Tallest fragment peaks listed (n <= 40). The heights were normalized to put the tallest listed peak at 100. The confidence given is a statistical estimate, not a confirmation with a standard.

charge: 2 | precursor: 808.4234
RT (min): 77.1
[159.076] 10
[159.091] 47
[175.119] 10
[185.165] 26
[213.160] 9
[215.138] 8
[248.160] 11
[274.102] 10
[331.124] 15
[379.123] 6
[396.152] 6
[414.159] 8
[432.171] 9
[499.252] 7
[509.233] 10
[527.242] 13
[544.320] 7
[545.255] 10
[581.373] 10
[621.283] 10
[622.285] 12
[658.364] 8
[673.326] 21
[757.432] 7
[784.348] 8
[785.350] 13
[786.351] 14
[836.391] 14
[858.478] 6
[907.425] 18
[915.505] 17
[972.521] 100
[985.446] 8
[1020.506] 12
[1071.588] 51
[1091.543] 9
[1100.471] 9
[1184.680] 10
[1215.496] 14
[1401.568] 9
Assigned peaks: 175.119: y1 +R; 544.320: y6; 658.364: y7 +N; 757.432: y8 +V; 858.478: y9 +T; 915.505: y10 +G; 972.521: y11 +G; 1071.588: y12 +V; 1184.680: y13 +L; 159.076: b2 +SA; 331.124: b4 +GD; 432.171: b5 +T; 545.255: b6 +L; 414.159: b5-H2O; 527.242: b6-H2O; 185.165: LV-CO internal; 213.160: LV internal; 215.138: TL internal; 274.102: GDT internal
Call: SAGDTLVGGTVNGAGALR (99%)
Modifications: none
Molecular formula: C66H114N22O25
Calculated monoisotopic mass: 1614.8325 Da
Intensity explained: 56%
Backbone bonds with an ion: 11 of 17
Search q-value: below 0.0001
Source protein: Copper-translocating P-type ATPase (SPO0794, Q5LVA8)
Protein positions: 359-376
Precursor neutral mass: 1614.832 Da

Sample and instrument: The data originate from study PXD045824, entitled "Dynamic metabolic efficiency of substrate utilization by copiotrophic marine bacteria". Species listed for the study: Alteromonas macleodii and Ruegeria pomeroyi DSS-3. Sample details: strain: DSS-3; material: cells; medium: acetate. Peptides were generated by digestion with trypsin. What were the spectra measured on? Orbitrap Fusion.